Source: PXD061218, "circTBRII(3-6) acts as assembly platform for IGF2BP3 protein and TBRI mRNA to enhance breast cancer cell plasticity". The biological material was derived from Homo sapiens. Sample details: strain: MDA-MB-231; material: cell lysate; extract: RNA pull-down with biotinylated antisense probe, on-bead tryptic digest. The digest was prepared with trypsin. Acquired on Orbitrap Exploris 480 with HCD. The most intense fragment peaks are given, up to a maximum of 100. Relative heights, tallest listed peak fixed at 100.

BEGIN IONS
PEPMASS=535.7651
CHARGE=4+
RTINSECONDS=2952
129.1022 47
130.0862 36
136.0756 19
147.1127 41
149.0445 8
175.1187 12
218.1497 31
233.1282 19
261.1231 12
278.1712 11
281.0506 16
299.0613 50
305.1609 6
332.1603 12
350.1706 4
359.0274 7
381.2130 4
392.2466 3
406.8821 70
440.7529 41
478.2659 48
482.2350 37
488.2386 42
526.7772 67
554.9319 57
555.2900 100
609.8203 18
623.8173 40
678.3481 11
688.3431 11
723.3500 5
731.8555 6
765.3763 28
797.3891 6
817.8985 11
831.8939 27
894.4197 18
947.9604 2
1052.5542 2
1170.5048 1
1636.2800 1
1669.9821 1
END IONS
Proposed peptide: RLREPLDGDGHESAEPYAK [very strong]
Formula: C91H142N28O32
Theoretical neutral mass: 2139.0345 Da
Backbone bonds with an ion: 11 of 18
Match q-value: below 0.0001
From protein: Ribonuclease H1 (RNASEH1, O60930)
Taxon: Homo sapiens
Stretches of unproven order: R1-E4, P5-D7, G8-D9, A14-E15
Assignments: y1-H2O = 129.1022 | y1-NH3 = 130.0862 | imm Y = 136.0756 | y1 = 147.1127 | y2 = 218.1497 | internal PY-CO = 233.1282 | internal PY = 261.1231 | b4++ = 278.1712 | internal PYA = 332.1603 | y3 = 381.2130 | b7++ = 440.7529 | y4 = 478.2659 | b13+++ = 488.2386 | b9++ = 526.7772 | b15+++ = 554.9319 | b10++ = 555.2900 | b11++ = 623.8173 | y6 = 678.3481 | b12++ = 688.3431 | b13++ = 731.8555 | y7 = 765.3763 | b15++ = 831.8939 | y8 = 894.4197 | b9 = 1052.5542